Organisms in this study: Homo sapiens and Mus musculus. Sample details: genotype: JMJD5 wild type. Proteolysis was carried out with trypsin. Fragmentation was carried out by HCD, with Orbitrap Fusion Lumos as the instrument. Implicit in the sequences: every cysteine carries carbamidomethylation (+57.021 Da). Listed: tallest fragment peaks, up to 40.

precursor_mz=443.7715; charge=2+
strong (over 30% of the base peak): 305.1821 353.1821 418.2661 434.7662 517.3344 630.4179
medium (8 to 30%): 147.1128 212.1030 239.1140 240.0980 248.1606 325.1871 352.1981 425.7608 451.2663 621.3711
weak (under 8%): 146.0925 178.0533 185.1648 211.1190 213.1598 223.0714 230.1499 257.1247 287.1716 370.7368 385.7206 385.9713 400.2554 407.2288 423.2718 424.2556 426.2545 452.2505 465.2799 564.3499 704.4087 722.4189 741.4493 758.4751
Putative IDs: {"QQLVLGTK": "99%"}
Modified residues: none
Formula: C39H71N11O12
Calculated mass: 885.5284 Da
Precursor mass error: +0.1 ppm
Share of listed intensity explained: 86%
Protein: Breast cancer type 2 susceptibility protein (BRCA2, P51587)
Protein positions: 2163-2170
Organism: Homo sapiens
Observed mass: 885.528 Da
Stretches of unproven order: none
Ion assignments:
  434.7662 precursor-H2O 2+
  418.2661 y4
  630.4179 y6
  305.1821 y3
  517.3344 y5
  353.1821 b3-NH3
  240.0980 b2-NH3
  147.1128 y1
  451.2663 b4-H2O
  248.1606 y2
  239.1140 b2-H2O
  621.3711 b6-H2O
  352.1981 b3-H2O
  564.3499 b5-H2O
  452.2505 b4-NH3
  185.1648 internal-LV-CO
  400.2554 y4-H2O
  741.4493 y7-NH3
  758.4751 y7
  257.1247 b2
  213.1598 internal-LV
  287.1716 y3-H2O
  230.1499 y2-H2O
  722.4189 b7-H2O
  370.7368 y7-H2O 2+